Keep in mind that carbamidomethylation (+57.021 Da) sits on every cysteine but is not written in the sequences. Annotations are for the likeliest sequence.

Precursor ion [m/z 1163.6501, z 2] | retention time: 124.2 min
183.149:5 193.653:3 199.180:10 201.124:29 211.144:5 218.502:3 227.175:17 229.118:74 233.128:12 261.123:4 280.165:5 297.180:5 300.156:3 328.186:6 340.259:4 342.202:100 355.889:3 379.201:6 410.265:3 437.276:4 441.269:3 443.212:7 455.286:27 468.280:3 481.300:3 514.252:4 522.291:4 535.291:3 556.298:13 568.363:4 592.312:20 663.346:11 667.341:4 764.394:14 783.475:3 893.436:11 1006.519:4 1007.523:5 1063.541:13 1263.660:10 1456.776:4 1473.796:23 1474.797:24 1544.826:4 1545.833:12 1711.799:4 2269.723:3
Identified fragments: {"y3 +MTK": 379.201, "y5 +GV": 535.291, "y6 +G": 592.312, "y7 +A": 663.346, "y8 +T": 764.394, "y9 +E": 893.436, "y10 +I": 1006.519, "y11 +G": 1063.541, "y13 +SL": 1263.660, "y15 +PL": 1473.796, "y16 +A": 1544.826, "b2 +DL": 229.118, "b3 +L": 342.202, "b4 +L": 455.286, "b5 +L": 568.363, "y15-NH3": 1456.776, "b4-H2O": 437.276, "a2": 201.124, "internal PL-CO": 183.149, "internal LL-CO": 199.180, "internal PL": 211.144, "internal LL": 227.175, "internal GIE": 300.156, "internal LDV": 328.186, "internal LLL": 340.259, "internal LLDV": 441.269, "internal PLSLG": 468.280, "y15 isotope": 1474.797}
Proposed peptides:
  DLLLLDVAPLSLGIETAGGVMTK (0.99)
PTMs: none; Chemical formula: C104H180N24O33S; Calculated monoisotopic mass: 2325.2865 Da; Precursor mass error: -0.4 ppm; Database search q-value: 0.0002; Termini: one end was not made by the enzyme; Stretches of unproven order: D1-L2, D6-V7, P9-L10, S11-L12, G19-V20, M21-K23

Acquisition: Source organism: Saccharomyces cerevisiae. Cells lysed by sonication in ProteaseMAX, reduced, alkylated, trypsin digested, desalted on Oasis HLB. Nano LC C18 (120 min gradient) on Q Exactive HF, DDA top 15. Conditions of this sample: medium: YPD. Digestion: trypsin. Measured on Q Exactive HF.